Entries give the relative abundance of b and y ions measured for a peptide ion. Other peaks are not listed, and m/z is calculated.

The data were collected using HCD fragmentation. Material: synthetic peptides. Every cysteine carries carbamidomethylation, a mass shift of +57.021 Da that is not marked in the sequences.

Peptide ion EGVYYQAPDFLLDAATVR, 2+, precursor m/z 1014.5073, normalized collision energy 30
• {175.119, 62} [y1]
• {187.071, 76} [b2]
• {274.187, 20} [y2]
• {286.140, 233} [b3]
• {375.235, 32} [y3]
• {446.272, 29} [y4]
• {449.203, 98} [b4]
• {517.309, 203} [y5]
• {612.266, 54} [b5]
• {632.336, 83} [y6]
• {644.848, 23} [y12^2]
• {745.420, 67} [y7]
• {811.362, 53} [b7]
• {858.504, 39} [y8]
• {1005.573, 145} [y9]
• {1120.600, 48} [y10]
• {1217.652, 1000} [y11]
• {1288.690, 459} [y12]
• {1416.748, 208} [y13]
• {1579.812, 124} [y14]
• {1742.875, 22} [y15]

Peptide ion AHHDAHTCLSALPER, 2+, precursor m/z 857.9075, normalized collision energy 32
• {175.119, 344} [y1]
• {209.103, 535} [b2]
• {346.162, 190} [b3]
• {401.214, 339} [y3]
• {461.189, 294} [b4]
• {532.226, 271} [b5]
• {672.367, 139} [y6]
• {753.860, 1000} [y13^2]
• {822.389, 230} [y14^2]
• {945.482, 321} [y8]
• {1046.530, 648} [y9]
• {1183.589, 567} [y10]
• {1254.626, 617} [y11]
• {1369.653, 813} [y12]
• {1506.712, 281} [y13]

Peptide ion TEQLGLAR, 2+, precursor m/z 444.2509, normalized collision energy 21
• {175.119, 41} [y1]
• {231.098, 651} [b2]
• {246.156, 126} [y2]
• {329.206, 290} [y6^2]
• {359.156, 381} [b3]
• {359.240, 47} [y3]
• {393.727, 66} [y7^2]
• {416.262, 694} [y4]
• {472.240, 131} [b4]
• {529.262, 21} [b5]
• {529.346, 470} [y5]
• {657.404, 1000} [y6]
• {786.447, 40} [y7]

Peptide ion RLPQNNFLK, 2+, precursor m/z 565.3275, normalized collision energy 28
• {147.113, 844} [y1]
• {260.197, 477} [y2]
• {270.192, 291} [b2]
• {305.177, 57} [b5^2]
• {362.198, 435} [b6^2]
• {407.265, 111} [y3]
• {430.735, 51} [y7^2]
• {435.733, 435} [b7^2]
• {495.304, 175} [b4]
• {521.308, 70} [y4]
• {609.347, 194} [b5]
• {635.351, 63} [y5]
• {723.390, 773} [b6]
• {860.462, 207} [y7]
• {870.458, 1000} [b7]
• {973.547, 77} [y8]
• {983.542, 870} [b8]

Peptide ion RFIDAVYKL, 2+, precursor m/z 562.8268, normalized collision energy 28
• {132.102, 22} [y1]
• {260.197, 263} [y2]
• {351.700, 11} [b6^2]
• {417.261, 12} [b3]
• {423.260, 101} [y3]
• {433.232, 9} [b7^2]
• {497.279, 28} [b8^2]
• {532.288, 165} [b4]
• {593.366, 46} [y5]
• {603.325, 122} [b5]
• {702.393, 718} [b6]
• {821.477, 14} [y7]
• {865.457, 1000} [b7]
• {993.552, 51} [b8]